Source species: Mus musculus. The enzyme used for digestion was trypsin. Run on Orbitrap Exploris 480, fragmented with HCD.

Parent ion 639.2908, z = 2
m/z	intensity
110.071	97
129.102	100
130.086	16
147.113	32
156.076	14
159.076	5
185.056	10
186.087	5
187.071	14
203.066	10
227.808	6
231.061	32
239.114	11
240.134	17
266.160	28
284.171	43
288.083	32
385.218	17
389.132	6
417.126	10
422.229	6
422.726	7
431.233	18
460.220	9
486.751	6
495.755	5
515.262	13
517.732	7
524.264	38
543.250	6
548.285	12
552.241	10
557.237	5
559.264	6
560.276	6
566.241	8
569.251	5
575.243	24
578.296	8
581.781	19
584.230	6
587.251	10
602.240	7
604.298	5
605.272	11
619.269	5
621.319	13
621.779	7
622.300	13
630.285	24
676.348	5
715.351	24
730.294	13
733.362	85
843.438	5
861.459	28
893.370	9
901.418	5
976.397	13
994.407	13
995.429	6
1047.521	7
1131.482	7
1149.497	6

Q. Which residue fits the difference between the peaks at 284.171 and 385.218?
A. The observed gap, 101.047, agrees with the residue mass of threonine (T), 101.048.

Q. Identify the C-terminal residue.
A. K (lysine).

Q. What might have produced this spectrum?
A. DDGEKGQYTHK (confidence 0.99)

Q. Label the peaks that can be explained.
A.
imm(H): 110.071
y(1)-H2O: 129.102
y(1)-NH3: 130.086
y(1): 147.113
internal GE-CO: 159.076
internal GQ: 186.087
internal GE: 187.071
a(2): 203.066
b(2): 231.061
internal TH: 239.114
y(2)-H2O: 266.160
y(2): 284.171
b(3): 288.083
y(3): 385.218
a(4): 389.132
b(4): 417.126
y(7)-H2O++: 422.229
y(7)-NH3++: 422.726
y(7)++: 431.233
y(8)-H2O++: 486.751
y(8)++: 495.755
y(9)-H2O++: 515.262
y(9)++: 524.264
y(4): 548.285
b(10)-H2O++: 557.237
b(10)++: 566.241
y(10)++: 581.781
b(6)-H2O: 584.230
b(6): 602.240
prec-H2O++: 630.285
y(5): 676.348
y(6)-H2O: 715.351
b(7): 730.294
y(6): 733.362
y(7)-H2O: 843.438
y(7): 861.459
b(8): 893.370
b(9)-H2O: 976.397
b(9): 994.407
y(9): 1047.521
b(10): 1131.482

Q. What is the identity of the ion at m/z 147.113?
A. The peak at m/z 147.113 comes from y(1), that is, the last residue (K), charge 1+.

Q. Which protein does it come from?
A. Phosphatidylinositol transfer protein alpha isoform (Pitpna, P53810), residues 51 to 61.

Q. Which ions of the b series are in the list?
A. b2, b3, b4, b6, b7, b8, b9 and b10.